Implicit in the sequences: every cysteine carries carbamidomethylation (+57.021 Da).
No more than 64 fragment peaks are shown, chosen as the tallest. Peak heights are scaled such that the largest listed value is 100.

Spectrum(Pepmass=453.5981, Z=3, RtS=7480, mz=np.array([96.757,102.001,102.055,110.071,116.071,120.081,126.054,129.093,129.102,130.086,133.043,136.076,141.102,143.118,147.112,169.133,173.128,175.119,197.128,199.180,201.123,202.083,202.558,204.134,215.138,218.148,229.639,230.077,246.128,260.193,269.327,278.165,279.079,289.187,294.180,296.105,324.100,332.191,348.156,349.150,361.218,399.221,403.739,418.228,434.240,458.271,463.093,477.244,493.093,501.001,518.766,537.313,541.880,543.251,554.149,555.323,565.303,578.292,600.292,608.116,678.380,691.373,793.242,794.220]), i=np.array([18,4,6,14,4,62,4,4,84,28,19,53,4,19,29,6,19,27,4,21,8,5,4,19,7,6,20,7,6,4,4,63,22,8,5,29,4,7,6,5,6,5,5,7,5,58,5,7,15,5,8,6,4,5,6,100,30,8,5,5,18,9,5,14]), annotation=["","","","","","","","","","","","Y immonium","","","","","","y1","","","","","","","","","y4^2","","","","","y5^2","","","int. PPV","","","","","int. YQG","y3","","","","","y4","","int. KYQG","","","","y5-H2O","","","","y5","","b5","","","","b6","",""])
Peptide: TKYQGIIPPVSR [near certain, 99%]
Modifications: none | Chemical formula: C62H103N17O17 | Monoisotopic mass: 1357.7718 Da | Error: +0.5 ppm | Cleavages seen: 6 of 11 | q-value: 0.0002 | Precursor neutral mass: 1357.772 Da | Order not fixed by the main ion series: T1-G5, V10-S11

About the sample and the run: Taxon: Trichoplax sp. H2. The protease here was trypsin. Run on Q Exactive, fragmented with HCD.